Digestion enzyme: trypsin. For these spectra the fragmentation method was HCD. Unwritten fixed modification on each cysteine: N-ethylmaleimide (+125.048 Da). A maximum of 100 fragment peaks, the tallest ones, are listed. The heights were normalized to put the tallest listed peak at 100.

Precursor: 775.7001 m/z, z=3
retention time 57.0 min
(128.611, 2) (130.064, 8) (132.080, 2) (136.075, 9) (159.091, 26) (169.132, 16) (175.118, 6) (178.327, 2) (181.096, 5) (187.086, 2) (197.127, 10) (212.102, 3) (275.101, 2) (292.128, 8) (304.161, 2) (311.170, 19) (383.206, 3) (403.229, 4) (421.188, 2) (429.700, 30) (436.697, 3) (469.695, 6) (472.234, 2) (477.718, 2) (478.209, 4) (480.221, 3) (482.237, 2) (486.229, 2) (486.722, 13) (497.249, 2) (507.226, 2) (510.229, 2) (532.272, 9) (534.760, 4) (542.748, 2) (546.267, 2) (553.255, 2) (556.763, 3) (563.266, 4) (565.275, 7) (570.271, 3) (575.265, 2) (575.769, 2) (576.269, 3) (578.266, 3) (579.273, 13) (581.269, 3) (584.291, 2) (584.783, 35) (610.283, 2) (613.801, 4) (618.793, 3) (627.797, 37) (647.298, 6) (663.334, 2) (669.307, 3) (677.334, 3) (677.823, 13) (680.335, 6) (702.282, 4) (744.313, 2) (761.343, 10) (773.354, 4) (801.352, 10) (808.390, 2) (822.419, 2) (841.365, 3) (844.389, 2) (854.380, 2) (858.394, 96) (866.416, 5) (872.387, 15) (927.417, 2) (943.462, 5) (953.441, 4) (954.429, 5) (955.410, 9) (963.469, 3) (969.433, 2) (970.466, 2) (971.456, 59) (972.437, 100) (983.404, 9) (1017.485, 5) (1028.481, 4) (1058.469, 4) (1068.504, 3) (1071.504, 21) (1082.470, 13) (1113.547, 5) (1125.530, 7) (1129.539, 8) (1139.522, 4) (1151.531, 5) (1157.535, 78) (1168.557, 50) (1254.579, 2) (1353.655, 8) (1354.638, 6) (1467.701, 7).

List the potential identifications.
YQTGDHVAVWPVNPNDEVER, 99%

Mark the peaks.
m/z 175.118: y1
m/z 304.161: y2
m/z 403.229: y3
m/z 532.272: y4
m/z 647.298: y5
m/z 761.343: y6
m/z 858.394: y7
m/z 429.700: y7^2+
m/z 972.437: y8
m/z 486.722: y8^2+
m/z 1071.504: y9
m/z 1168.557: y10
m/z 584.783: y10^2+
m/z 1354.638: y11
m/z 677.823: y11^2+
m/z 1017.485: y18^2+
m/z 292.128: b2
m/z 702.282: b6
m/z 801.352: b7
m/z 872.387: b8
m/z 436.697: b8^2+
m/z 971.456: b9
m/z 486.229: b9^2+
m/z 1157.535: b10
m/z 579.273: b10^2+
m/z 1254.579: b11
m/z 627.797: b11^2+
m/z 1353.655: b12
m/z 677.334: b12^2+
m/z 1467.701: b13
m/z 744.313: y6-17
m/z 841.365: y7-17
m/z 421.188: y7-17^2+
m/z 955.410: y8-17
m/z 478.209: y8-17^2+
m/z 1151.531: y10-17
m/z 576.269: y10-17^2+
m/z 669.307: y11-17^2+
m/z 275.101: b2-17
m/z 854.380: b8-18
m/z 953.441: b9-18
m/z 954.429: b9-17
m/z 477.718: b9-17^2+
m/z 1139.522: b10-18
m/z 570.271: b10-18^2+
m/z 618.793: b11-18^2+
m/z 773.354: a7
m/z 844.389: a8
m/z 943.462: a9
m/z 1129.539: a10
m/z 169.132: PV-28 internal
m/z 197.127: PV internal
m/z 212.102: NP internal
m/z 311.170: PVN internal
m/z 383.206: VWP internal
m/z 497.249: WPVN internal
m/z 136.075: Imm-Y
m/z 159.091: Imm-W